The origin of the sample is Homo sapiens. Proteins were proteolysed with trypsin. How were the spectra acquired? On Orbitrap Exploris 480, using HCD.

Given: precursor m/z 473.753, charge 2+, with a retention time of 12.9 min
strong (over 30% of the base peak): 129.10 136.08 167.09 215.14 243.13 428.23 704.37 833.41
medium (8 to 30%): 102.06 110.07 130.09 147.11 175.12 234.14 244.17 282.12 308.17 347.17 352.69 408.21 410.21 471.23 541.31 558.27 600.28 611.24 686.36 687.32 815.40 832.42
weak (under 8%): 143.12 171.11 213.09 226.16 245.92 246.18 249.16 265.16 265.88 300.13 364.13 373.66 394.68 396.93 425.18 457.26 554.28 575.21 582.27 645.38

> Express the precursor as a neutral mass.
Mass (neutral) 945.491 Da, computed as (m/z − 1.00728) × 2.

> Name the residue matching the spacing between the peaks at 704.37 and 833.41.
The match is glutamate (E): gap 129.04, residue mass 129.04.

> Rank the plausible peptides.
* IEYIH[+57.0215]SK [good]

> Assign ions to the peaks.
147.11 y1; 234.14 y2; 428.23 y3; 541.31 y4; 704.37 y5; 352.69 y5++; 833.41 y6; 243.13 b2; 129.10 y1-H2O; 130.09 y1-NH3; 410.21 y3-H2O; 686.36 y5-H2O; 815.40 y6-H2O; 408.21 y6-H2O++; 215.14 a2; 282.12 int. H[+57.0215]S; 308.17 int. IH[+57.0215]; 471.23 int. YIH[+57.0215]; 558.27 int. YIH[+57.0215]S; 600.28 int. EYIH[+57.0215]; 102.06 immonium E; 110.07 immonium H; 136.08 immonium Y

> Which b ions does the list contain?
b2.

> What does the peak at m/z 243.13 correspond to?
m/z 243.13 is labelled b2, which refers to the first 2 residues (IE), charge 1+.